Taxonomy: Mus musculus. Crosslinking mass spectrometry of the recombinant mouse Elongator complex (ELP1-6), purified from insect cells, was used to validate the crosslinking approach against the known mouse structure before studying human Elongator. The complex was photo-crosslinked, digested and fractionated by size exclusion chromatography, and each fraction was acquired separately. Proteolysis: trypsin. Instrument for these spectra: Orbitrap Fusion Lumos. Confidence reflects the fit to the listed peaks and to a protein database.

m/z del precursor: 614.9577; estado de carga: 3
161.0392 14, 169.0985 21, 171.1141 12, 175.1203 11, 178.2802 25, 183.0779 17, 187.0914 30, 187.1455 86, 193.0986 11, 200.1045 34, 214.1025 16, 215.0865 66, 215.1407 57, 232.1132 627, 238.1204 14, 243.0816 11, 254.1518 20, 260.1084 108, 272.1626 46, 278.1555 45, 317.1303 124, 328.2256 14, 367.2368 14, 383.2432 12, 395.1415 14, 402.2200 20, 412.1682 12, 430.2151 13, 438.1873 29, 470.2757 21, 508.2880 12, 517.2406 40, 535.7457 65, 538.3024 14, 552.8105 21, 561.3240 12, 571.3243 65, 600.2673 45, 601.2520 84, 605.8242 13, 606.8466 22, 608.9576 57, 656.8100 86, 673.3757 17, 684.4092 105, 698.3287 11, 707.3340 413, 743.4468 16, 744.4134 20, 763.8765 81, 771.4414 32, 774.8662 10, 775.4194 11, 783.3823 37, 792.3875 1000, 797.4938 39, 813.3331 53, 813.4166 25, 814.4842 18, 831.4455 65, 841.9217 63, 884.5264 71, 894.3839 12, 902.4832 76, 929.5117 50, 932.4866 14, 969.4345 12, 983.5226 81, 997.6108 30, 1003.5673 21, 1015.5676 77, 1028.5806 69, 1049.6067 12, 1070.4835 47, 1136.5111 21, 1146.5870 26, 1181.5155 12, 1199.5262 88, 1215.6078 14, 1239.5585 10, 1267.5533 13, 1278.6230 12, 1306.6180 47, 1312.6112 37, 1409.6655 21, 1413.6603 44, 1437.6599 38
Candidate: C[Carbamidomethyl]VGITIETRPDYC[Carbamidomethyl]MK
Conf.: confident
Alternatives: n/a
Modifications: carbamidomethylation on C1 and carbamidomethylation on C13; Formula: C77H127N21O25S3; Calculated monoisotopic mass: 1841.8474 Da; Share of listed intensity explained: 68%; Bonds covered: 12 of 14; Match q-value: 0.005; Protein match: Elongator complex protein 3 (Elp3, Q9CZX0); Protein positions: 215-229; Species: Mus musculus; Precursor neutral mass: 1841.851 Da; Residues whose order the peaks leave open: P10-D11, M14-K15
Peak labels:
792.3875 → y13^2
232.1132 → a2
707.3340 → y11^2
317.1303 → b3
260.1084 → b2
1199.5262 → y9
187.1455 → internal IT-CO
656.8100 → y10^2
601.2520 → y4
763.8765 → y12^2
535.7457 → y8^2
841.9217 → y14^2
215.1407 → internal IT
608.9576 → precursor-H2O^3
813.3331 → y6
1070.4835 → y8
272.1626 → internal GIT
600.2673 → y9^2
278.1555 → y2
1413.6603 → y11
1312.6112 → y10
783.3823 → y13-H2O^2
438.1873 → y3
254.1518 → internal GIT-H2O
402.2200 → a4
328.2256 → internal ITI
430.2151 → b4
1181.5155 → y9-H2O
969.4345 → y7
171.1141 → internal GI
698.3287 → y11-H2O^2